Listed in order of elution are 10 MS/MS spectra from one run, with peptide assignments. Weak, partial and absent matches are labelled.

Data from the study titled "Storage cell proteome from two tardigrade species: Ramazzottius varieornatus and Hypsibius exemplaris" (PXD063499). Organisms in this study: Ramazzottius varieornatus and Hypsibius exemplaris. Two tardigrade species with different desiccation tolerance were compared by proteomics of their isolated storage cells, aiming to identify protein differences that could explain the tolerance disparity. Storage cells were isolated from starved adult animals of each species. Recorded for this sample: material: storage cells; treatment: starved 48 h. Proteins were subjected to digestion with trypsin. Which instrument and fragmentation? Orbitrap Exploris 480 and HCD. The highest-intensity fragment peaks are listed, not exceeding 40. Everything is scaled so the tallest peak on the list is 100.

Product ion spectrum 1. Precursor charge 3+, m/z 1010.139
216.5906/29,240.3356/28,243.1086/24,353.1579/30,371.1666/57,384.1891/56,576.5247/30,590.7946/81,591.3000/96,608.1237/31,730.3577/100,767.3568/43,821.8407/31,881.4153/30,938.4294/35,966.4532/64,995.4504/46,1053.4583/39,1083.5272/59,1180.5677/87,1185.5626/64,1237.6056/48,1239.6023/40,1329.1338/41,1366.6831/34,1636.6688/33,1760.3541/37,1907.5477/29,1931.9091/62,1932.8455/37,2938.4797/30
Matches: {"QGGQPGGQGGPQGGQQGGQQGPPQQGGQQGQR as its M+2 isotope": "about even"}
Observed mass: 3027.395 Da (M+2 peak)
Labelled peaks:
| m/z | ion |
|---|---|
| 730.36 | y7 |
| 1083.53 | y10 |
| 590.79 | y11^2 |
| 1237.61 | y12 |
| 243.11 | b3 |
| 371.17 | b4 |
| 353.16 | b4-18 |
| 591.30 | y11^2 13C |

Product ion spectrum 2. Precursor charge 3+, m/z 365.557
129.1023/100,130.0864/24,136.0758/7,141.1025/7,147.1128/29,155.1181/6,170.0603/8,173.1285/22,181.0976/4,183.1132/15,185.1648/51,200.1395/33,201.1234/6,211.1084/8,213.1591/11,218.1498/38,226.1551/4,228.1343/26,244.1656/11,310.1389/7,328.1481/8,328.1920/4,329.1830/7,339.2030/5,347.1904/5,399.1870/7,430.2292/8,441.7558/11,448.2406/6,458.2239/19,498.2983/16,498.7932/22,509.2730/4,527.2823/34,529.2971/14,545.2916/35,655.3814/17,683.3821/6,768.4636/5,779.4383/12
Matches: no confident match
Observed mass: 1093.649 Da

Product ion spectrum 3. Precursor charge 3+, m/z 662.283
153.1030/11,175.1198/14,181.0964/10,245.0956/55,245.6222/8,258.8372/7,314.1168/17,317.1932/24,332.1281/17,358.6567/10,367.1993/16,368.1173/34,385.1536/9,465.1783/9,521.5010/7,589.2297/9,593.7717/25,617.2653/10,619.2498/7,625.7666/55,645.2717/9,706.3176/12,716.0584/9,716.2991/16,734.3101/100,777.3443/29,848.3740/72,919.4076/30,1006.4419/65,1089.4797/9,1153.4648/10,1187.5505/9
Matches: {"HDDPPTAPM(+15.99)SAADTEDAAR as its M+1 isotope": "highly likely"}
Modified residues: oxidation on M9
Chemical formula: C79H122N24O34S
Explained intensity: 89%
Backbone bonds with an ion: 10 of 18
Observed mass: 1983.827 Da (M+1 peak)
Labelled peaks:
| m/z | ion |
|---|---|
| 175.12 | y1 |
| 317.19 | y3 |
| 777.34 | y7 |
| 848.37 | y8 |
| 919.41 | y9 |
| 1006.44 | y10 |
| 1153.46 | y11 |
| 625.77 | y12^2 |
| 368.12 | b3 |
| 465.18 | b4 |
| 734.31 | b7 |
| 1089.48 | y11-64 |
| 593.77 | y12-64^2 |
| 617.27 | y12-17^2 |
| 645.27 | b6-18 |
| 716.30 | b7-18 |
| 358.66 | b7-18^2 |
| 706.32 | a7 |
| 245.10 | int. PM(+15.99) |
| 314.12 | int. PM(+15.99)S-18 |
| 332.13 | int. PM(+15.99)S |
| 367.20 | int. PPTA |
| 589.23 | int. PM(+15.99)SAAD |

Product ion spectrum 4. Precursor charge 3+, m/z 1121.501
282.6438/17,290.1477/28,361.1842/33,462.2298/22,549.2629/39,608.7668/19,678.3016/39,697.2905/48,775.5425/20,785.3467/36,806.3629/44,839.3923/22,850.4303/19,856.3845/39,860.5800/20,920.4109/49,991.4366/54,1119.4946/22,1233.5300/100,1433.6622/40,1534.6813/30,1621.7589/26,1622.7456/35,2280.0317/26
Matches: {"QGASQGNAAAAGN(+0.98)AGAGGNSQSTSINQANQESTADR": "less likely", "QGASQGNAAAAGNAGAGGN(+0.98)SQSTSINQANQESTADR": "less likely", "QGASQGNAAAAGNAGAGGNSQSTSINQANQESTADR as its M+1 isotope": "less likely", "QGASQGNAAAAGNAGAGGNSQ(+0.98)STSINQANQESTADR": "less likely"}
A deamidated peptide is hard to tell from a heavier isotope of the unmodified one.
Observed mass: 3361.481 Da
Labelled peaks (first sequence):
| m/z | ion |
|---|---|
| 290.15 | y2 |
| 361.18 | y3 |
| 462.23 | y4 |
| 549.26 | y5 |
| 678.30 | y6 |
| 806.36 | y7 |
| 920.41 | y8 |
| 991.44 | y9 |
| 1119.49 | y10 |
| 1233.53 | y11 |
| 1433.66 | y13 |
| 1534.68 | y14 |
| 1621.76 | y15 |
| 785.35 | b9 |
| 856.38 | b10 |
| 608.77 | y11-17^2 |
| 697.29 | b8-17 |

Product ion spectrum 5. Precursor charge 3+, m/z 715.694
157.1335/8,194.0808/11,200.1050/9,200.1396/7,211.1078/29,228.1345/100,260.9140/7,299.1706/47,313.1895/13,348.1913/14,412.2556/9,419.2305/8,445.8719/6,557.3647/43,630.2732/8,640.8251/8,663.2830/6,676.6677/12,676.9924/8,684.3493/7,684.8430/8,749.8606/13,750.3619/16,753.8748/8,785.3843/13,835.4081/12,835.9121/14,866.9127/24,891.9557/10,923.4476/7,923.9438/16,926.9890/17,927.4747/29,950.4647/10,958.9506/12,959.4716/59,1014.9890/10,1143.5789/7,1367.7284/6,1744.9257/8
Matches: {"VQAIYAMSHM(+15.99)TNSHPTLVK as its M+1 isotope": "almost certain"}
Modified residues: oxidation on M10
Chemical formula: C93H150N26O28S2
Explained intensity: 61%
Backbone bonds with an ion: 9 of 18
Observed mass: 2144.060 Da (M+1 peak)
Labelled peaks:
| m/z | ion |
|---|---|
| 557.36 | y5 |
| 1143.58 | y10 |
| 640.83 | y11^2 |
| 684.35 | y12^2 |
| 749.86 | y13^2 |
| 785.38 | y14^2 |
| 866.91 | y15^2 |
| 923.45 | y16^2 |
| 228.13 | b2 |
| 299.17 | b3 |
| 412.26 | b4 |
| 950.46 | y17-17^2 |
| 211.11 | b2-17 |
| 200.14 | a2 |
| 200.11 | int. QA |
| 313.19 | int. QAI |
| 348.19 | int. AIY |
| 419.23 | int. AIYA |
| 750.36 | y13^2 13C |
| 923.94 | y16^2 13C |

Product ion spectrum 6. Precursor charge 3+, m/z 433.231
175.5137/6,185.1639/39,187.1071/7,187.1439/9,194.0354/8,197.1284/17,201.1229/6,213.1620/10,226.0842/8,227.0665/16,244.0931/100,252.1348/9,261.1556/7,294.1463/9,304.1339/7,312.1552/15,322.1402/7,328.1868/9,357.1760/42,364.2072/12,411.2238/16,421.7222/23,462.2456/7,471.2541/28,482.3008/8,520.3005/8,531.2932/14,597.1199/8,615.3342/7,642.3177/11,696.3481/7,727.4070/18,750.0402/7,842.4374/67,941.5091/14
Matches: {"DQIVDLT(-18.01)VGNNK": "more likely than not", "DQIVD(-18.01)LTVGNNK": "less likely"}
The doubt is over which residue is modified.
Observed mass: 1296.671 Da
Labelled peaks (first sequence):
| m/z | ion |
|---|---|
| 261.16 | y2 |
| 531.29 | y5 |
| 727.41 | y7 |
| 364.21 | y7^2 |
| 842.44 | y8 |
| 421.72 | y8^2 |
| 941.51 | y9 |
| 471.25 | y9^2 |
| 244.09 | b2 |
| 357.18 | b3 |
| 462.25 | y9-18^2 |
| 226.08 | b2-18 |
| 227.07 | b2-17 |
| 197.13 | int. LT(-18.01) |
| 294.15 | int. DLT(-18.01)-18 |
| 312.16 | int. DLT(-18.01) |
| 328.19 | int. IVD |
| 411.22 | int. VDLT(-18.01) |

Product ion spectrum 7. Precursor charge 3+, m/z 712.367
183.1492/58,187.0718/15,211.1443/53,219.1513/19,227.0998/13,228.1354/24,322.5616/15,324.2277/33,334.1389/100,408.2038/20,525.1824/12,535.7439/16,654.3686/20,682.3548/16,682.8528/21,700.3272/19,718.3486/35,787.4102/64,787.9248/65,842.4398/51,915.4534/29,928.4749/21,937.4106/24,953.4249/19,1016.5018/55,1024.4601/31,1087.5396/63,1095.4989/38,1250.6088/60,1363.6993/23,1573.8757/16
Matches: {"ADFVQPLLYATSSSHLQEK as its M+1 isotope": "almost certain"}
Modified residues: none
Chemical formula: C96H148N24O31
Explained intensity: 65%
Backbone bonds with an ion: 9 of 18
Observed mass: 2134.079 Da (M+1 peak)
Labelled peaks:
| m/z | ion |
|---|---|
| 654.37 | y5 |
| 915.45 | y8 |
| 1016.50 | y9 |
| 1087.54 | y10 |
| 1250.61 | y11 |
| 1363.70 | y12 |
| 682.35 | y12^2 |
| 787.41 | y14^2 |
| 187.07 | b2 |
| 334.14 | b3 |
| 842.44 | y15-18^2 |
| 183.15 | int. PL-28 |
| 211.14 | int. PL |
| 228.14 | int. VQ |
| 324.23 | int. PLL |
| 682.85 | y12^2 13C |

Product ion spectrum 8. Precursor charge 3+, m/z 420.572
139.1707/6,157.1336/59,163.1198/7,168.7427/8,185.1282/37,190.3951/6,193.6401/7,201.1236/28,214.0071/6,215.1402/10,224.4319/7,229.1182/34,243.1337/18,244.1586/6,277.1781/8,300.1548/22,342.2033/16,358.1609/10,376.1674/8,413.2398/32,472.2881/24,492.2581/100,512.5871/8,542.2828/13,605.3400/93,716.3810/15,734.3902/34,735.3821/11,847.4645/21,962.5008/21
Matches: {"LALDLEIAT(-18.01)YR": "more likely than not", "LALDIEIAT(-18.01)YR": "less likely"}
These differ only by I and L, which have the same mass.
Observed mass: 1258.694 Da
Labelled peaks (first sequence):
| m/z | ion |
|---|---|
| 492.26 | y4 |
| 605.34 | y5 |
| 734.39 | y6 |
| 847.46 | y7 |
| 962.50 | y8 |
| 185.13 | b2 |
| 413.24 | b4 |
| 716.38 | y6-18 |
| 157.13 | a2 |
| 201.12 | int. LD-28 |
| 215.14 | int. LE-28 |
| 229.12 | int. LD |
| 243.13 | int. LE |
| 300.15 | int. ALD |
| 342.20 | int. LDL |
| 358.16 | int. DLE |

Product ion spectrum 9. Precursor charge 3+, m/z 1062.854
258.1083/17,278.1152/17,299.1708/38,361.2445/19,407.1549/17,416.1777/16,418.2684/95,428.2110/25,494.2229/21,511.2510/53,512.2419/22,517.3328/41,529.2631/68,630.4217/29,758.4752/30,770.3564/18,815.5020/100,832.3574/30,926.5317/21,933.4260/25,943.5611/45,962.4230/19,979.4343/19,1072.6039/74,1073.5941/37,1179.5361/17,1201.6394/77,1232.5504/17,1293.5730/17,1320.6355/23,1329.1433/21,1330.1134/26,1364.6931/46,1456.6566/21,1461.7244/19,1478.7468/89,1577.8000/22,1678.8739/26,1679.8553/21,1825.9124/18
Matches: {"LGQETPGSYNGQQFTVNYEEQGGALVGTIK as its M+1 isotope": "almost certain"}
Modified residues: none
Chemical formula: C139H213N37O49
Explained intensity: 83%
Backbone bonds with an ion: 20 of 29
Observed mass: 3185.540 Da (M+1 peak)
Labelled peaks:
| m/z | ion |
|---|---|
| 361.24 | y3 |
| 418.27 | y4 |
| 517.33 | y5 |
| 630.42 | y6 |
| 758.48 | y8 |
| 815.50 | y9 |
| 943.56 | y10 |
| 1072.60 | y11 |
| 1201.64 | y12 |
| 1364.69 | y13 |
| 1478.75 | y14 |
| 1577.80 | y15 |
| 1678.87 | y16 |
| 1825.91 | y17 |
| 1329.14 | y25^2 |
| 299.17 | b3 |
| 428.21 | b4 |
| 529.26 | b5 |
| 770.36 | b8 |
| 933.43 | b9 |
| 1232.55 | b12 |
| 926.53 | y10-17 |
| 1461.72 | y14-17 |
| 1320.64 | y25-17^2 |
| 511.25 | b5-18 |
| 512.24 | b5-17 |
| 258.11 | int. QE |
| 278.12 | int. YN |
| 407.15 | int. NYE |
| 416.18 | int. GQET |

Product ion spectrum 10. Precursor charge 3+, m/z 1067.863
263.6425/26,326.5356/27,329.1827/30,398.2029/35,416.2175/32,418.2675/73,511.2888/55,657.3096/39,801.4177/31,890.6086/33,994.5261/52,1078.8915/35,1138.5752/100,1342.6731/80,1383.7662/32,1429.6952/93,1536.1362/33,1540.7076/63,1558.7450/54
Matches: {"SIQSIGQSPNTSGISSVQSGFGSSQDFVGTLK as its M+1 isotope": "highly likely"}
Modified residues: none
Chemical formula: C136H218N38O51
Explained intensity: 70%
Backbone bonds with an ion: 8 of 31
Observed mass: 3200.567 Da (M+1 peak)
Labelled peaks:
| m/z | ion |
|---|---|
| 418.27 | y4 |
| 994.53 | y9 |
| 1138.58 | y11 |
| 1342.67 | y13 |
| 1429.70 | y14 |
| 329.18 | b3 |
| 416.22 | b4 |
| 801.42 | b8 |
| 1540.71 | y15-17 |
| 398.20 | b4-18 |
| 511.29 | b5-18 |